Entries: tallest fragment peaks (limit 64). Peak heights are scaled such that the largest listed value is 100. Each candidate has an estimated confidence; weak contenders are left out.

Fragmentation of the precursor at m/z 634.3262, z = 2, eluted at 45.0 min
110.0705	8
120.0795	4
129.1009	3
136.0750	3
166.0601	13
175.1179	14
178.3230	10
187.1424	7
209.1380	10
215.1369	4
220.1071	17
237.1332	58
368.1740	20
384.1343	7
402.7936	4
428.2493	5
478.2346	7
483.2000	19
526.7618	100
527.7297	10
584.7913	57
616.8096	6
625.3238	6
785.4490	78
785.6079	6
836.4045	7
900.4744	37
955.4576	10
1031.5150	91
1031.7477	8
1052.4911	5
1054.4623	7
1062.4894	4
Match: VHMDPSIVVDR (very high)
Mods: none
Molecular formula: C54H90N16O17S
Theoretical neutral mass: 1266.6391 Da
Mass error: -1.0 ppm
Intensity explained: 63%
Bond coverage: 5 of 10
Measured neutral mass: 1266.638 Da
Fragment assignments:
110.0705	8 <immonium H>
120.0795	4 <unknown>
129.1009	3 <unknown>
136.0750	3 <unknown>
166.0601	13 <unknown>
175.1179	14 <y1>
178.3230	10 <unknown>
187.1424	7 <unknown>
209.1380	10 <a2>
215.1369	4 <unknown>
220.1071	17 <unknown>
237.1332	58 <b2>
368.1740	20 <b3>
384.1343	7 <internal HMD>
402.7936	4 <unknown>
428.2493	5 <unknown>
478.2346	7 <unknown>
483.2000	19 <b4>
526.7618	100 <unknown>
527.7297	10 <unknown>
584.7913	57 <y10^2+>
616.8096	6 <unknown>
625.3238	6 <precursor-18^2+>
785.4490	78 <y7>
785.6079	6 <unknown>
836.4045	7 <unknown>
900.4744	37 <y8>
955.4576	10 <unknown>
1031.5150	91 <y9>
1031.7477	8 <unknown>
1052.4911	5 <unknown>
1054.4623	7 <unknown>
1062.4894	4 <unknown>

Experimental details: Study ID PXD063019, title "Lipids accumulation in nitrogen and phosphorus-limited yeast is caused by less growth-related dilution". Species listed for the study: Yarrowia lipolytica and Rhodotorula toruloides. Sample conditions: strain: IFO0880; material: cells; method: label-free data-dependent acquisition, Orbitrap Fusion Lumos. Proteins were subjected to digestion with trypsin. Fragmentation mode: HCD.